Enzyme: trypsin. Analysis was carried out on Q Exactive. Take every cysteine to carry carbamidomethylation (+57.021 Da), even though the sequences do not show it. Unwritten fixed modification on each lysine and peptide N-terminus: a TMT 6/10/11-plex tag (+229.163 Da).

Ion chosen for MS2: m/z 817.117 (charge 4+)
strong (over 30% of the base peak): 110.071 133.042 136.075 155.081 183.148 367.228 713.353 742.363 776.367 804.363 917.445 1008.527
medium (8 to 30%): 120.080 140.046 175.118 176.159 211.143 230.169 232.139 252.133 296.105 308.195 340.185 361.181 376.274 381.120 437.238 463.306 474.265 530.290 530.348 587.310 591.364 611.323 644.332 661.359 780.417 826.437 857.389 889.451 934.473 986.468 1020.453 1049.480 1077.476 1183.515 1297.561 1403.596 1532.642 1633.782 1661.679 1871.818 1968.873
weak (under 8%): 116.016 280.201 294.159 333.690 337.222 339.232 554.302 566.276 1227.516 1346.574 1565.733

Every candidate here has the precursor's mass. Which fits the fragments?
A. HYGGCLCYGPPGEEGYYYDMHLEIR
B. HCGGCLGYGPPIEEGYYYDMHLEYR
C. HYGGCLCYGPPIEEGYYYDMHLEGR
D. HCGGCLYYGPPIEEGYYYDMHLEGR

Result: C, HYGGCLCYGPPIEEGYYYDMHLEGR. Match counts for b and y ions: 12 for A, 2 for B, 24 for C and 18 for D.

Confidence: 0.99
Peaks accounted for: 136.08 immonium Y | 804.36 b(5) | 776.37 a(5) | 133.04 immonium C(cam) | 183.15 PI-28 internal | 917.45 b(6) | 110.07 immonium H | 742.36 y(6) | 155.08 GP internal | 367.23 b(1) | 644.33 b(4) | 232.14 y(2) | 1077.48 b(7) | 230.17 intact tag | 611.32 y(5) | 889.45 a(6) | 1049.48 a(7) | 1183.52 y(9) | 474.27 y(4) | 1020.45 y(8) | 1403.60 y(11) | 211.14 PI internal | 1297.56 b(9) | 252.13 GPP internal | 857.39 y(7) | 361.18 y(3) | 1968.87 y(16) | 437.24 PPIE internal | 530.29 b(2) | 340.19 PIE internal | 175.12 y(1) | 1871.82 y(15) | 308.20 PPI internal | 1532.64 y(12) | 1661.68 y(13) | 587.31 b(3) | 381.12 CYG internal | 294.16 b(3)^2+ | 1346.57 y(10) | 339.23 a(1) | 566.28 PPIEE internal